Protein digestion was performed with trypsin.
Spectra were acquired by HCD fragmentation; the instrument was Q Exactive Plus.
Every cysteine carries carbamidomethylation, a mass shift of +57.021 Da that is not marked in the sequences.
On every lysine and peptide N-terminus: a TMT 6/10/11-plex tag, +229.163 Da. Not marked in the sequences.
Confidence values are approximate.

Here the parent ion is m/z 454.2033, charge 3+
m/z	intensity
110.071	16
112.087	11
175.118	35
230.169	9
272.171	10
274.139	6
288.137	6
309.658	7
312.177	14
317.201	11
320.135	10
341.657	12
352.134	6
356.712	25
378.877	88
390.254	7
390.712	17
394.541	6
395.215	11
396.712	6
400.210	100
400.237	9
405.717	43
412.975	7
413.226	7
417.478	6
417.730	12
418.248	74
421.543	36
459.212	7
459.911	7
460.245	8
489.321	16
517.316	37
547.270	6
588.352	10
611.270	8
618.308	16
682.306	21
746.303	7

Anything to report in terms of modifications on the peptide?
Yes. Present: phosphorylation on S5, oxidation on M6 and oxidation on M7.

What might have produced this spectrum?
STVAS(ph)M(ox)M(ox)HR (0.99)

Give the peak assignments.
  110.071 Imm-H
  112.087 Imm-R-NH3
  175.118 y1
  230.169 whole tag
  312.177 y2
  317.201 b1
  390.254 a2
  395.215 y3-CH4SO
  400.237 b2-H2O
  418.248 b2
  421.543 precursor-H3PO4+++
  459.212 y3
  489.321 a3
  517.316 b3
  588.352 b4
  746.303 y6-H3PO4

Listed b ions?
b1, b2, b3 and b4.

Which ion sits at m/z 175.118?
The identity of the m/z 175.118 peak is y1: the last residue (R), charge 1+.